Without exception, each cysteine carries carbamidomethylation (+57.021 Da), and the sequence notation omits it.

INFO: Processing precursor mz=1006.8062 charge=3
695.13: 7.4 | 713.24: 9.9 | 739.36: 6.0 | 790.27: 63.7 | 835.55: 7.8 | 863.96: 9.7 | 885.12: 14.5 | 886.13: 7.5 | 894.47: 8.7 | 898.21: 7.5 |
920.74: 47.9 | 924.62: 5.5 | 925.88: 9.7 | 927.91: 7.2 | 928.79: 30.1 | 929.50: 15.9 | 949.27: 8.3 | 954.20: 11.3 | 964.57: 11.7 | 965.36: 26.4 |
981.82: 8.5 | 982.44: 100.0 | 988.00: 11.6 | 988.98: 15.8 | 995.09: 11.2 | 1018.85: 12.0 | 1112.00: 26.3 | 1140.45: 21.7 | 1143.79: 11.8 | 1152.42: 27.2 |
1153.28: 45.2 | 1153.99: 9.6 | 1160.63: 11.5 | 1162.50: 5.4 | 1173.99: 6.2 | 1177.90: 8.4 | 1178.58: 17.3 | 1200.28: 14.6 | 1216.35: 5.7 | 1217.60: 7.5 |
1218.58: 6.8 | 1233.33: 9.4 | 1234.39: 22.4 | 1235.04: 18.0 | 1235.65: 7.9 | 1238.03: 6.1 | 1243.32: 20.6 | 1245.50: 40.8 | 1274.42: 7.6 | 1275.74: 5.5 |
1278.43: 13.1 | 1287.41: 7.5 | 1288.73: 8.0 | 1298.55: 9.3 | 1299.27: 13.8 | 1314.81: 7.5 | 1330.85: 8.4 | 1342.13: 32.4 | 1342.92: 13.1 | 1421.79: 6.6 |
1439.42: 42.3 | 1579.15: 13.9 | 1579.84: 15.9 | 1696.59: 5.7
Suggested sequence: DINWPLGWPVGGFPGPQGPYYCGIGADK - fairly confident, 90%
PTMs: only the fixed ones | Chemical formula: C142H196N34O38S | Mass error: -6.7 ppm | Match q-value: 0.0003 | Source protein: Glutamine synthetase cytosolic isozyme 1-1 (GLN1-1, P14656) | Stretches of unproven order: D1-W4, P5-L6, P9-V10, P14-G15, P16-Q17, G18-K28
Annotated peaks:
m/z 713.24: y13^2
m/z 739.36: b6
m/z 790.27: y15^2
m/z 863.96: y16^2
m/z 920.74: y18^2
m/z 929.50: b18-18^2
m/z 964.57: b8-18
m/z 965.36: b8-17
m/z 982.44: b8
m/z 1018.85: y20^2
m/z 1112.00: y21^2
m/z 1140.45: y22^2
m/z 1160.63: b10-18
m/z 1178.58: b10
m/z 1200.28: y11
m/z 1217.60: b11-18
m/z 1235.65: b11
m/z 1245.50: y24^2
m/z 1421.79: b13-18
m/z 1439.42: b13
m/z 1579.84: y15

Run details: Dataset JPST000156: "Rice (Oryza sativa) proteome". Species of origin: Oryza sativa. Conditions of this sample: material: undifferentiated cultured cells; extract: tryptic digest; fraction: IEF fraction 1. Peptides were generated by digestion with trypsin. The mass spectrometer was LTQ Orbitrap. Expect fragment mass errors of up to 0.5 m/z.